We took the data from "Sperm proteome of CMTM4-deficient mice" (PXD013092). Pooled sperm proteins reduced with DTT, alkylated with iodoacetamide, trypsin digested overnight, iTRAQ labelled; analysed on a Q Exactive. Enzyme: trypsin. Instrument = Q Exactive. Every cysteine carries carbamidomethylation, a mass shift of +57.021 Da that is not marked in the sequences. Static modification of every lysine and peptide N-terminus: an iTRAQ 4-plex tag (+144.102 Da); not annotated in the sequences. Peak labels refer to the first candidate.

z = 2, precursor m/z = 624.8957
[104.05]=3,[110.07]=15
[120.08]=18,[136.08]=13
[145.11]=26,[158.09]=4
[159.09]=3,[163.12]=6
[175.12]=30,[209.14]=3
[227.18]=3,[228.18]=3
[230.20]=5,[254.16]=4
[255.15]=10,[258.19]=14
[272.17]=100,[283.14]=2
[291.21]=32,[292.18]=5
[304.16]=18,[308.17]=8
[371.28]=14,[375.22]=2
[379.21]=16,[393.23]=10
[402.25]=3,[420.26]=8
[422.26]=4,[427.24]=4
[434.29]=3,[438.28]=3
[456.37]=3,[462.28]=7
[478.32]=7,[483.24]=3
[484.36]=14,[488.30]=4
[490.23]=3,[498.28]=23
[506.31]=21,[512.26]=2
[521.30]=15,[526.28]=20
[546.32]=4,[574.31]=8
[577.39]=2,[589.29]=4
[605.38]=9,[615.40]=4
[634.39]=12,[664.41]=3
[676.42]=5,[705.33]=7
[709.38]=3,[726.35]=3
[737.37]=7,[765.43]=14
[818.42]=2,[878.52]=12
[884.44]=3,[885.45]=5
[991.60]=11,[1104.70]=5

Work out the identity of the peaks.
291.21 is y1 +K, 420.26 is y2 +E, 521.30 is y3 +T, 634.39 is y4 +L, 765.43 is y5 +M, 878.52 is y6 +L, 991.60 is y7 +I, 258.19 is b1 +I, 371.28 is b2 +I, 484.36 is b3 +L, 615.40 is b4 +M, 402.25 is y2-H2O, 230.20 is a1, 456.37 is a3, 104.05 is M immonium, 145.11 is intact tag

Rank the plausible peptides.
IILMLTEK
P(correct): 0.99

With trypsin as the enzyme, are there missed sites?
The peptide contains none.

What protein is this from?
Cilia- and flagella-associated protein 157 (Cfap157, Q0VFX2), residues 288 to 295.

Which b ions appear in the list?
b1, b2, b3 and b4.